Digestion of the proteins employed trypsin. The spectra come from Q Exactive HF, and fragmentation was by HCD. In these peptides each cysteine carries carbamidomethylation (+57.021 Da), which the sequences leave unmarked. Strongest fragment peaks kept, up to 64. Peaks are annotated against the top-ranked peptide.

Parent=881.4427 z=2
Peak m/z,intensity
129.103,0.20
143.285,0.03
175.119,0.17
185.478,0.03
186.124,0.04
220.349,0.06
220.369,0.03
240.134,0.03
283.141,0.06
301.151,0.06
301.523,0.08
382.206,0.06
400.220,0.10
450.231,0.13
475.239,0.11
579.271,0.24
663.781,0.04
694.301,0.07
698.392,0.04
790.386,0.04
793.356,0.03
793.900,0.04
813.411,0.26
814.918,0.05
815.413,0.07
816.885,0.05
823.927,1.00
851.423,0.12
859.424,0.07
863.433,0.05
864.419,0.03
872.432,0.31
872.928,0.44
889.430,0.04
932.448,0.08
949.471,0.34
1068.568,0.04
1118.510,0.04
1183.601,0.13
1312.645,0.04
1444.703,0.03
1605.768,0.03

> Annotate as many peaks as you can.
y1+ = 175.119; y4+ = 450.231; y5+ = 579.271; y6+ = 694.301; y8+ = 949.471; y8++ = 475.239; y16++ = 823.927; b3+ = 301.151; b4+ = 400.220; b9+ = 813.411; b12+ = 1183.601; b13+ = 1312.645; y8-NH3+ = 932.448; y10-NH3+ = 1118.510; y14-NH3+ = 1444.703; y16-H2O++ = 814.918; y16-NH3++ = 815.413; b3-H2O+ = 283.141; b4-H2O+ = 382.206; prec-H2O++ = 872.432; prec-NH3++ = 872.928; GK internal = 186.124

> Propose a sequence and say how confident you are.
DGKVGGIADVRDETSSR
How sure: firm, 99%

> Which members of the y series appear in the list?
y1, y4, y5, y6, y8 and y16.

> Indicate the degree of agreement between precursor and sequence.
By calculation the m/z is 881.4399, which means an error of +3.1 ppm.

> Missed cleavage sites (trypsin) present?
Cleavage was missed after K3 and R11, for a total of 2.

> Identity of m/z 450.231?
m/z: 450.231 | Ion: y4+ | Description: the last 4 residues (TSSR), charge 1+